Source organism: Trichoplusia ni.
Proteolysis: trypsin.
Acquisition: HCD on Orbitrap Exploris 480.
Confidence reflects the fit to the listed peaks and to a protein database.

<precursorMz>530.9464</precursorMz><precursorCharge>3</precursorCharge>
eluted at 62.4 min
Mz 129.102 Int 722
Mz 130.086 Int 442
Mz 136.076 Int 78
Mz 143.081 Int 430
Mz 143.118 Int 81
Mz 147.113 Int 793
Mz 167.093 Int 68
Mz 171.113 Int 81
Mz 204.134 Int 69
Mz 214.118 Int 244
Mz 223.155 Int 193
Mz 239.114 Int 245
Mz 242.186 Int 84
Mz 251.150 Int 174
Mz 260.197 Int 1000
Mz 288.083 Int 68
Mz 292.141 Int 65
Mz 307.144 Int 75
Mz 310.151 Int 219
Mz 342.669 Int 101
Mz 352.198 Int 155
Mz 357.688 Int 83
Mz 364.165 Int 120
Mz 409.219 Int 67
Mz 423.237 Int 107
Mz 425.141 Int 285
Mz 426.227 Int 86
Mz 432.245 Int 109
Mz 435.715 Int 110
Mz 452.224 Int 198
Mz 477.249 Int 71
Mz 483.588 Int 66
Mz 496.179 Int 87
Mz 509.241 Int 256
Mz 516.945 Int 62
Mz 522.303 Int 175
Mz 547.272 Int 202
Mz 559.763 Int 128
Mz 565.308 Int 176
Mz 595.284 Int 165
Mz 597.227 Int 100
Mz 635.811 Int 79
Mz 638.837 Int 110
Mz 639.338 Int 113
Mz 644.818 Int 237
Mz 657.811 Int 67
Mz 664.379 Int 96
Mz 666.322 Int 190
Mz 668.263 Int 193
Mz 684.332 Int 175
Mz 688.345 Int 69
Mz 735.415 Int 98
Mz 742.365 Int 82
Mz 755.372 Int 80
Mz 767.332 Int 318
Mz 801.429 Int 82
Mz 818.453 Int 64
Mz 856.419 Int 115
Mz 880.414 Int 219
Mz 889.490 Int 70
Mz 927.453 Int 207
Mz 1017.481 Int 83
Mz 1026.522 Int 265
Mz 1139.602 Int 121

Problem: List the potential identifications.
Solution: [Carbamyl]-VATHIVATAHDGDIK, probability 90%

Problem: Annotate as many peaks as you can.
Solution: 129.102 y1-H2O; 130.086 y1-NH3; 143.081 b1; 143.118 internal VA-CO; 147.113 y1; 171.113 internal VA; 214.118 b2; 223.155 internal HI-CO; 239.114 internal TH; 242.186 y2-H2O; 251.150 internal HI; 260.197 y2; 288.083 internal DGD; 292.141 internal ATH-H2O; 310.151 internal ATH; 342.669 y6²⁺; 352.198 internal THI; 423.237 internal ATHI; 425.141 internal HDGD; 426.227 y12³⁺; 432.245 y4; 452.224 b4; 483.588 y14³⁺; 547.272 y5; 565.308 b5; 638.837 y12²⁺; 639.338 y12²⁺ iso1; 664.379 b6; 666.322 b13²⁺; 684.332 y6; 735.415 b7; 755.372 y7; 818.453 b8-H2O; 856.419 y8; 889.490 b9-H2O; 927.453 y9; 1026.522 y10; 1139.602 y11